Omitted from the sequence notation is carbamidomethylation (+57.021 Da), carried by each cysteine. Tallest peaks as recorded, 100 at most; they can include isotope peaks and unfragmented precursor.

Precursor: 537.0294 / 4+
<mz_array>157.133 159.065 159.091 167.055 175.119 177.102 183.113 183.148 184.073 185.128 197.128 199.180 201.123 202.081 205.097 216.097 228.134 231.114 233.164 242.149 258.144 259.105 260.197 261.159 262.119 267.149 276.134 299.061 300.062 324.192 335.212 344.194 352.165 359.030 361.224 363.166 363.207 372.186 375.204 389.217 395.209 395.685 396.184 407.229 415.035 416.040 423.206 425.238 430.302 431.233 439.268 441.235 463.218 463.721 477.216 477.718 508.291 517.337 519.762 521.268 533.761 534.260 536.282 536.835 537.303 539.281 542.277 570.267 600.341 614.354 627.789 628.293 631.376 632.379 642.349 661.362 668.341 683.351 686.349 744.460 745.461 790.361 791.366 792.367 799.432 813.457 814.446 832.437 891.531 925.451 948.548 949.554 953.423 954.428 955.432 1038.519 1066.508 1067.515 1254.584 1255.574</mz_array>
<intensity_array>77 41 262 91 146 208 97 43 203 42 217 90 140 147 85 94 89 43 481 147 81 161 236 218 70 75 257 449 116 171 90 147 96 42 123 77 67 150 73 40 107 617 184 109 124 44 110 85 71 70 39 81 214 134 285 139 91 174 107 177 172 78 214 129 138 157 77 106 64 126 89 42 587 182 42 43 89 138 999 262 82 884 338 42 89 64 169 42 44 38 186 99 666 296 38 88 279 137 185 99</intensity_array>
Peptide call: RHFFSDYLMGFINSGILK
Estimated probability: 99%
Close rivals: none found
PTMs: none
Calculated monoisotopic mass: 2144.0877 Da
Intensity explained: 43%
Cleavages seen: 11 of 17
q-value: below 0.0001
Taxon: Mus musculus
Peak assignments: 260.197 y2, 430.302 y4, 517.337 y5, 631.376 y6, 744.460 y7, 891.531 y8, 948.548 y9, 441.235 b3, 790.361 b6, 395.685 b6^2, 953.423 b7, 477.216 b7^2, 1066.508 b8, 533.761 b8^2, 627.789 b10^2, 614.354 y6-NH3, 1038.519 a8, 258.144 internal SGI, 259.105 internal NSG, 372.186 internal INSG, 375.204 internal FIN, 396.184 b6^2 iso1, 477.718 b7^2 iso1, 534.260 b8^2 iso1, 628.293 b10^2 iso1, 632.379 y6 iso1, 745.461 y7 iso1, 791.366 b6 iso1, 792.367 b6 iso2, 949.554 y9 iso1, 954.428 b7 iso1, 955.432 b7 iso2, 1067.515 b8 iso1

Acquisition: In terms of species, the sample is from Mus musculus. Sample conditions: genotype: wild type. The proteins underwent trypsin digestion. Note that the data were acquired on Q Exactive Plus with HCD fragmentation.